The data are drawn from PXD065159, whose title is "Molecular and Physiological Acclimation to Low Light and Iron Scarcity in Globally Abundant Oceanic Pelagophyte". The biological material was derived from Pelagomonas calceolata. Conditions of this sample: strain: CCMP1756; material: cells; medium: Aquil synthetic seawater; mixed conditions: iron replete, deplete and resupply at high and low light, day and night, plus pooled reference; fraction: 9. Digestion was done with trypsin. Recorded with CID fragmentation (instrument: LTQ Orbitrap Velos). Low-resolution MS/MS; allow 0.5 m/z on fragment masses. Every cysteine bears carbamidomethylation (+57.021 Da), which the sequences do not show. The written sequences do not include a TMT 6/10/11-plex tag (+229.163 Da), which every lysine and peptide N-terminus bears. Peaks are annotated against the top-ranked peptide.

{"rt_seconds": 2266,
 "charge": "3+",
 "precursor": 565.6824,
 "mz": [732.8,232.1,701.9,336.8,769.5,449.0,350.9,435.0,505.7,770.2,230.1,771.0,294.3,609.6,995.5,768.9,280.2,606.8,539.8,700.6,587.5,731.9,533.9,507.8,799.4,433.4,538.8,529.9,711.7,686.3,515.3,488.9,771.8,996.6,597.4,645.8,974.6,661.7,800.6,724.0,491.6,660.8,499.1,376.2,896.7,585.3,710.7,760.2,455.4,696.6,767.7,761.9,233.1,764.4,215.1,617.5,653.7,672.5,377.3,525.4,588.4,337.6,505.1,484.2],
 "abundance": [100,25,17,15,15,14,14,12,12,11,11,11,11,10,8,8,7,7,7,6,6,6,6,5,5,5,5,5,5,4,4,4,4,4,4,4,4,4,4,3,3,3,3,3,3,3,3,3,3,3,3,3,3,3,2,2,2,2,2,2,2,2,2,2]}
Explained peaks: y2 +GR 232.1, y4 +HD 484.2, y5 +T 585.3, y6 +T 686.3, y7 +L 799.4, y9 +PV 995.5, b1 +K 587.5, b2 +I 700.6, b2^2+ 350.9, b4 +PV 896.7, b4^2+ 449.0, b5^2+ +L 505.7, b9^2+ 732.8, a2 672.5, a3 769.5, b1^2+ or y8-18^3+ 294.3, b1 isotope 588.4, y9 isotope 996.6
Leading candidate: KIPVLTTHDGR
Probability: 99%
Calculated monoisotopic mass: 1694.0245 Da
Precursor mass error: +0.5 ppm
Intensity explained: 50%
Backbone bonds with an ion: 7 of 10
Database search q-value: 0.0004
Protein match: 40S ribosomal protein S4 (PECAL_3P09640, A0A8J2SF97)
Location: 135-145
Measured neutral mass: 1694.025 Da
Order taken from the database: P3-V4, H8-D9, G10-R11